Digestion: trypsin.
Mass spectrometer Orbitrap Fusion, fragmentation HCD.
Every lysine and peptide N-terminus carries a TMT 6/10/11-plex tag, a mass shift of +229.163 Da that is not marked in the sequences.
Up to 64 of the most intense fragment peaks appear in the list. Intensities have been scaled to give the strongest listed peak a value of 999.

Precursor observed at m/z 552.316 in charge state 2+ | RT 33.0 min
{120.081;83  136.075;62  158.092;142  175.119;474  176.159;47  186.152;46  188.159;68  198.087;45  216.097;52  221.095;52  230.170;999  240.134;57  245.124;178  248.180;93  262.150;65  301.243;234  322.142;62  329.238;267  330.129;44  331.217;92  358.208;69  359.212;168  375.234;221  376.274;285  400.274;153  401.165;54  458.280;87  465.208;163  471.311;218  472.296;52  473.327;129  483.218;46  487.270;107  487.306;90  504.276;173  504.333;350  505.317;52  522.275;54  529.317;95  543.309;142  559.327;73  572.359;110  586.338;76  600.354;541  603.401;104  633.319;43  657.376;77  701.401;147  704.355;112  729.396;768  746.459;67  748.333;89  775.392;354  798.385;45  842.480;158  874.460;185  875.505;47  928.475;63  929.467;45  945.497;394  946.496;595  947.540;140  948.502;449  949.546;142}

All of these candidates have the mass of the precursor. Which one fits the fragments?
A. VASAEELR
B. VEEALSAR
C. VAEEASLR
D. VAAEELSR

Choose D, VAAEELSR. Matching the b and y ions to the spectrum gives 6 for A, 4 for B, 8 for C and 13 for D.

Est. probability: 99%
Explained peaks:
175.119 → y1
262.150 → y2
375.234 → y3
504.276 → y4
633.319 → y5
704.355 → y6
775.392 → y7
329.238 → b1
400.274 → b2
471.311 → b3
600.354 → b4
729.396 → b5
842.480 → b6
158.092 → y1-NH3
245.124 → y2-NH3
358.208 → y3-NH3
301.243 → a1
572.359 → a4
701.401 → a5
543.309 → prec-H2O^2+
330.129 → int AEE
401.165 → int AAEE
230.170 → cleaved tag